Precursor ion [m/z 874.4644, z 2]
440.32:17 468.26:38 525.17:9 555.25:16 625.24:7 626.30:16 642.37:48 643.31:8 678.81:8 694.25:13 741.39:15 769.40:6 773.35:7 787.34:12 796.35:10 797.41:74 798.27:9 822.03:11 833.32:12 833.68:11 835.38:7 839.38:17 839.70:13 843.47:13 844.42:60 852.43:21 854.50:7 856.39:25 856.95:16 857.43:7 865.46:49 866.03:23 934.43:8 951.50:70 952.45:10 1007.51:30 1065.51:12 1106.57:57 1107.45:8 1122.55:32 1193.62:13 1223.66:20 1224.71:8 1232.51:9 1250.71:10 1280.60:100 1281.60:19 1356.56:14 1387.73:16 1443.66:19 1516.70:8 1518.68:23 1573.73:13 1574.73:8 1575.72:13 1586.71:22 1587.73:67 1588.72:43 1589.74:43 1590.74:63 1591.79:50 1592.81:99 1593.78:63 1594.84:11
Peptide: [+304.2071]-YGTGNPLVSGHWR (confidence 99%)
Mods: a TMTpro tag on the N-terminus
Molecular formula: C73[13C]7H119N21[15N]2O21
Error: +0.9 ppm
Share of listed intensity explained: 47%
Bond coverage: 12 of 12
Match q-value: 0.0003
Source protein: Peptidase M14 domain-containing protein (KY5_2482, A0A291Q6T9)
Species: Streptomyces formicae
Observed mass: 1746.914 Da
Residues whose order the peaks leave open: none
Marked peaks: a1 at 440.32 | b1 at 468.26 | b2 at 525.17 | y4 at 555.25 | y5-NH3 at 625.24 | b3 at 626.30 | y5 at 642.37 | y5 M+1 at 643.31 | y6 at 741.39 | a5 at 769.40 | b5 at 797.41 | b5 M+1 at 798.27 | y7 at 854.50 | prec-H2O²⁺ at 865.46 | y8-NH3 at 934.43 | y8 at 951.50 | y8 M+1 at 952.45 | b7 at 1007.51 | y9 at 1065.51 | b8 at 1106.57 | b8 M+1 at 1107.45 | y10 at 1122.55 | b9 at 1193.62 | y11 at 1223.66 | y11 M+1 at 1224.71 | b10 at 1250.71 | y12 at 1280.60 | y12 M+1 at 1281.60 | b11 at 1387.73 | b12 at 1573.73 | b12 M+1 at 1574.73

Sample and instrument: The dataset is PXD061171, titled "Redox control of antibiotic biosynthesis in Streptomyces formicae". Organism: Streptomyces formicae. Conditions of this sample: material: whole-cell biomass; medium: SFM agar; time: 5 days growth. The peptides result from digestion with trypsin. Precursors were fragmented using CID; instrument: Orbitrap Eclipse. Fragment m/z values are accurate only to about 0.5.